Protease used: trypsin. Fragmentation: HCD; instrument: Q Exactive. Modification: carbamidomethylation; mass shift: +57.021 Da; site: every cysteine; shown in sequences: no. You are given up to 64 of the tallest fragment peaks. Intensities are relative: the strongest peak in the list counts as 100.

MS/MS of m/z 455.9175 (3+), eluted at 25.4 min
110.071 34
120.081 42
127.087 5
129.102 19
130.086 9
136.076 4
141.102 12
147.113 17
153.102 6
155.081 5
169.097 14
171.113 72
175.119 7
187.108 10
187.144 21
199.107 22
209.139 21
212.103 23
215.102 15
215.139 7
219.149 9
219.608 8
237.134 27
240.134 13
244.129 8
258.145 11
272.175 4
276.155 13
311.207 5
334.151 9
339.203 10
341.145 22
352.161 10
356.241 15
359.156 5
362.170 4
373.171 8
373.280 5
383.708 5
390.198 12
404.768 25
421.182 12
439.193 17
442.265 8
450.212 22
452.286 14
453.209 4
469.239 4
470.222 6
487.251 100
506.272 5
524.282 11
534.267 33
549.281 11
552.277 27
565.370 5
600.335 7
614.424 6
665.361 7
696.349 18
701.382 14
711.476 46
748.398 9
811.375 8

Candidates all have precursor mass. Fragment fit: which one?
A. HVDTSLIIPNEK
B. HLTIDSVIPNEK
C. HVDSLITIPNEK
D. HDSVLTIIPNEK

Option C.

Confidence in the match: 0.99
Fragment matches: 110.071: H immonium | 129.102: y1-18 | 130.086: y1-17 | 147.113: y1 | 187.108: internal VD-28 | 187.144: internal IT-28 | 209.139: a2 | 212.103: internal PN | 215.102: internal VD | 215.139: internal IT | 237.134: b2 | 244.129: y4^2+ | 258.145: y2-18 | 276.155: y2 | 334.151: b3-18 | 341.145: internal PNE | 352.161: b3 | 373.171: y3-17 | 383.708: b7^2+ | 390.198: y3 | 421.182: b4-18 | 439.193: b4 | 469.239: y4-18 | 470.222: y4-17 | 487.251: y4 | 524.282: a5 | 534.267: b5-18 | 552.277: b5 | 600.335: y5 | 665.361: b6 | 701.382: y6 | 748.398: b7-18